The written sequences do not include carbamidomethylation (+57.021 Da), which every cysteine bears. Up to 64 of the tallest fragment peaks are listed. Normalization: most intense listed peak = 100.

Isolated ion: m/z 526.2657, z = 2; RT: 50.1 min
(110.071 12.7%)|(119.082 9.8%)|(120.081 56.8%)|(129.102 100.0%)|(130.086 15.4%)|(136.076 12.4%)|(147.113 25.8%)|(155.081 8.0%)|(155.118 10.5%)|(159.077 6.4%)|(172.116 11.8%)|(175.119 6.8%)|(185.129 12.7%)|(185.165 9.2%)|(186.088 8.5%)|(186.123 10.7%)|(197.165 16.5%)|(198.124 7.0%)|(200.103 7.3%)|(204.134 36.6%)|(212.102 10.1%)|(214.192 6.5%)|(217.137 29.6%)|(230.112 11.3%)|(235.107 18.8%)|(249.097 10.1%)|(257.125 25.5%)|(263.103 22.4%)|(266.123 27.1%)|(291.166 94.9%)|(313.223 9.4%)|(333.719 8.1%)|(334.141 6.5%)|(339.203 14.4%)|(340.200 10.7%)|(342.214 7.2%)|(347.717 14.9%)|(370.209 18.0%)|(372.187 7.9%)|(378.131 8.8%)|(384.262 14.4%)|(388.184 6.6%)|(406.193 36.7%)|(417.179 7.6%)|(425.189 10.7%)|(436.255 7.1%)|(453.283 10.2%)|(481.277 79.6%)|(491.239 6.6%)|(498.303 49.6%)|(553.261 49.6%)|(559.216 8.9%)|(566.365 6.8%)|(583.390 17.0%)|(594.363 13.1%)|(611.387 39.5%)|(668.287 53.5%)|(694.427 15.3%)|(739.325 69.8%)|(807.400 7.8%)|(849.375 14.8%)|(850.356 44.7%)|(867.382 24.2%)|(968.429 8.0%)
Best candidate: MLDFAAQQK
Estimated confidence: 0.65
Precursor neutral mass: 1050.517 Da
Peak labels:
(110.071 12.7%) ?|(119.082 9.8%) ?|(120.081 56.8%) immonium F|(129.102 100.0%) y1-18|(130.086 15.4%) y1-17|(136.076 12.4%) ?|(147.113 25.8%) y1|(155.081 8.0%) ?|(155.118 10.5%) ?|(159.077 6.4%) ?|(172.116 11.8%) ?|(175.119 6.8%) ?|(185.129 12.7%) ?|(185.165 9.2%) ?|(186.088 8.5%) ?|(186.123 10.7%) ?|(197.165 16.5%) ?|(198.124 7.0%) ?|(200.103 7.3%) ?|(204.134 36.6%) ?|(212.102 10.1%) ?|(214.192 6.5%) ?|(217.137 29.6%) a2|(230.112 11.3%) ?|(235.107 18.8%) ?|(249.097 10.1%) ?|(257.125 25.5%) ?|(263.103 22.4%) ?|(266.123 27.1%) ?|(291.166 94.9%) ?|(313.223 9.4%) ?|(333.719 8.1%) ?|(334.141 6.5%) ?|(339.203 14.4%) ?|(340.200 10.7%) ?|(342.214 7.2%) ?|(347.717 14.9%) ?|(370.209 18.0%) ?|(372.187 7.9%) ?|(378.131 8.8%) ?|(384.262 14.4%) ?|(388.184 6.6%) ?|(406.193 36.7%) ?|(417.179 7.6%) ?|(425.189 10.7%) ?|(436.255 7.1%) ?|(453.283 10.2%) ?|(481.277 79.6%) ?|(491.239 6.6%) ?|(498.303 49.6%) ?|(553.261 49.6%) ?|(559.216 8.9%) ?|(566.365 6.8%) ?|(583.390 17.0%) ?|(594.363 13.1%) ?|(611.387 39.5%) ?|(668.287 53.5%) ?|(694.427 15.3%) ?|(739.325 69.8%) ?|(807.400 7.8%) y7|(849.375 14.8%) ?|(850.356 44.7%) ?|(867.382 24.2%) ?|(968.429 8.0%) ?
Likely interfering peptide: KIAANLTQADFDSGK [z=3] - y2 204.134, y3 291.166, b3 313.223, b4 384.262, y4 406.193, b5 498.303, y5 553.261, b6 611.387, y6 668.287, y7 739.325, y8 867.382, y9 968.429

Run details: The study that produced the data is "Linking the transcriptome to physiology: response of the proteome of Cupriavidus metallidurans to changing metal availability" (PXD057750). The material is from Cupriavidus metallidurans CH34. Enzyme used for proteolysis: trypsin. Spectra from Orbitrap Exploris 480, fragmentation method HCD.